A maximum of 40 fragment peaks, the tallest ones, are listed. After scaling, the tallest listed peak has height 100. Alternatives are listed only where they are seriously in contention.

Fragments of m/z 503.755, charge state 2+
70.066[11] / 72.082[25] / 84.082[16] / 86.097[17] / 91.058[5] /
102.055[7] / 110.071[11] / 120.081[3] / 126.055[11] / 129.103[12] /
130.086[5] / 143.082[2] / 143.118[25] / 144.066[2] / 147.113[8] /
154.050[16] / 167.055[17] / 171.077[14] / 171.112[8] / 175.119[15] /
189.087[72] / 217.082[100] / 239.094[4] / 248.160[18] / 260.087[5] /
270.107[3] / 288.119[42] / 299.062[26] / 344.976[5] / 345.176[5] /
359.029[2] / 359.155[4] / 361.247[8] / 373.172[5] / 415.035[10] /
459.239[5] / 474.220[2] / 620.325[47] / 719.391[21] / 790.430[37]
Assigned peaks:
| m/z | ion |
|---|---|
| 72.08 | immonium V |
| 84.08 | immonium K-NH3 |
| 86.10 | immonium L/I |
| 102.06 | immonium E |
| 129.10 | y1-H2O |
| 130.09 | y1-NH3 |
| 143.12 | int. AV-CO |
| 147.11 | y1 |
| 171.11 | int. AV |
| 189.09 | a2 |
| 217.08 | b2 |
| 248.16 | y2 |
| 260.09 | int. GSD |
| 270.11 | b3-H2O |
| 288.12 | b3 |
| 359.16 | int. VGSD |
| 361.25 | y3 |
| 373.17 | int. GSDI |
| 620.33 | y6 |
| 719.39 | y7 |
| 790.43 | y8 |
Match: SEAVGSDITK
Certainty: very strong
Runners-up: none in contention
Monoisotopic mass: 1005.4979 Da
Share of listed intensity explained: 74%
Bonds covered: 6 of 9
Protein's organism: Myxococcus xanthus
Neutral mass: 1005.495 Da
Residues whose order the peaks leave open: S1-E2, G5-D7

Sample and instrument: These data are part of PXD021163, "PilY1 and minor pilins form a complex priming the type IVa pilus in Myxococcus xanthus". This one is from Myxococcus xanthus DK 1622. Sample details: strain: DK1622 derivative. Cleavage enzyme: trypsin. Measurements were performed with Q Exactive as the instrument.